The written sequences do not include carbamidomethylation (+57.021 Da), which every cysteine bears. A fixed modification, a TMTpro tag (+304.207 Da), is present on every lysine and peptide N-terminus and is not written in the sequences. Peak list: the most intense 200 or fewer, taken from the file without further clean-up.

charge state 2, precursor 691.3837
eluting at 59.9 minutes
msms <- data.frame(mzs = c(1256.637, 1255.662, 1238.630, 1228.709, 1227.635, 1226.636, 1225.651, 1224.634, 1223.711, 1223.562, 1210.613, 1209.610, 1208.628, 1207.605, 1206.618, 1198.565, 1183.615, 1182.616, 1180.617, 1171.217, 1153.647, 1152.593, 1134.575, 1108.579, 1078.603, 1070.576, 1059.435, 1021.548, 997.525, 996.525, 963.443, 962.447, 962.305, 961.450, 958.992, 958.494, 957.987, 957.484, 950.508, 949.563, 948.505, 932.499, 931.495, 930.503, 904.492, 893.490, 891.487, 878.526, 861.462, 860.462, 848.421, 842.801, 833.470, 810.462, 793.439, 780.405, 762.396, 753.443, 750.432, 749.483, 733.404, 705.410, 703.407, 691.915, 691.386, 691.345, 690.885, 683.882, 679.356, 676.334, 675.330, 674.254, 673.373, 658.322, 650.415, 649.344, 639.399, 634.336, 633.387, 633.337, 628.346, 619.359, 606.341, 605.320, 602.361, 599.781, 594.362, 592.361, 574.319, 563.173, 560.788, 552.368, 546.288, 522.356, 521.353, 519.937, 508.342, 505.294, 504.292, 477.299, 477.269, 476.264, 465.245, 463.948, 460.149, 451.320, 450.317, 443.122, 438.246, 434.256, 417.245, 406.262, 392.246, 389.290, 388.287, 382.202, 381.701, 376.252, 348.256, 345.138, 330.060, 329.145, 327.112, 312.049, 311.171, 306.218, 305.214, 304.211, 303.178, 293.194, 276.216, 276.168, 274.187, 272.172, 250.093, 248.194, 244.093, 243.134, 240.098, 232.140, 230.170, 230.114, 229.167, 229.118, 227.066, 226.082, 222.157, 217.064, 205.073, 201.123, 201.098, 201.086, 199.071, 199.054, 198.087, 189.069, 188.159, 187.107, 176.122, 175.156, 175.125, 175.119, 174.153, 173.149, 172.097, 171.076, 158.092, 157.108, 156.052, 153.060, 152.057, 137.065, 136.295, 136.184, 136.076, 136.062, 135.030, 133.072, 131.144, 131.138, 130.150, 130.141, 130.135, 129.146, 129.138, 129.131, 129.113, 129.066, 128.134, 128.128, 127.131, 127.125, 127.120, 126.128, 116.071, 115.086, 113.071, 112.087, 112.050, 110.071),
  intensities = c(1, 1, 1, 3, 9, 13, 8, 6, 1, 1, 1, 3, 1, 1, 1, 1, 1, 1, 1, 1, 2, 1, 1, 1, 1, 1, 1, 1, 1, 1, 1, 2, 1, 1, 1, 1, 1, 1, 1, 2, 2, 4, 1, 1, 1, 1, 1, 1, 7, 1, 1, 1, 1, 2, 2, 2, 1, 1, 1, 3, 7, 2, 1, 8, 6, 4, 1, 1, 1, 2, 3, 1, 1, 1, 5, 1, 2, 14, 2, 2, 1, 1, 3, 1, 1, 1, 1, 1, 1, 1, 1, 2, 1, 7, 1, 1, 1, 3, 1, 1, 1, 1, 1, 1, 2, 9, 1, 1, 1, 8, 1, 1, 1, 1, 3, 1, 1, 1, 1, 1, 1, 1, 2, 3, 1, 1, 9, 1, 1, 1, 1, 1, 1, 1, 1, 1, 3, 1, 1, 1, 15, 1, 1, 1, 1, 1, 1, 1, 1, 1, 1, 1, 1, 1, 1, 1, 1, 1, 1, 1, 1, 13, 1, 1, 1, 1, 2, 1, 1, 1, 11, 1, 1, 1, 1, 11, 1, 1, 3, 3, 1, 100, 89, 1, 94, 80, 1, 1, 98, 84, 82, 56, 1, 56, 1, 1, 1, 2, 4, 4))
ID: EGTSTLQSVR (0.90)
Monoisotopic mass: 1380.7533 Da
Bond coverage: 8 of 9
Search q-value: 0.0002
Identified fragments:
130.141	tag reporter
128.134	tag reporter
129.138	tag reporter
130.135	tag reporter
128.128	tag reporter
127.131	tag reporter
129.131	tag reporter
126.128	tag reporter
127.125	tag reporter
175.119	y1
305.214	tag ion
434.256	b1
691.386	prec++
131.138	tag reporter
131.144	tag reporter
158.092	y1-NH3
948.505	y9
112.087	imm. R-NH3
780.405	b5
406.262	a1
762.396	b5-H2O
176.122	y1 isotope
274.187	y2
703.407	y6
679.356	b4
893.490	b6
129.113	imm. R
1021.548	b7
891.487	y8
574.319	b3-H2O
157.108	y1-H2O
1108.579	b8
602.361	y5
127.120	tag reporter
930.503	y9-H2O
306.218	tag ion isotope
Another precursor seems to contribute: EAEVQAK, 2+, precursor 691.91. Ions: y1 451.320, b2 505.294, y2 522.356, b3 634.336, y3 650.415, b4 733.404, y4 749.483, b5 861.462, y5 878.526, b6 932.499, y6 949.563

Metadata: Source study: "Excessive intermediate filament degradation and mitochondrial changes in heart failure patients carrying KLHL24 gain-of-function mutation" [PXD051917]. The sample under study is from Homo sapiens. Digestion was done with trypsin. The instrument in this experiment was Orbitrap Exploris 480; ions were fragmented by HCD.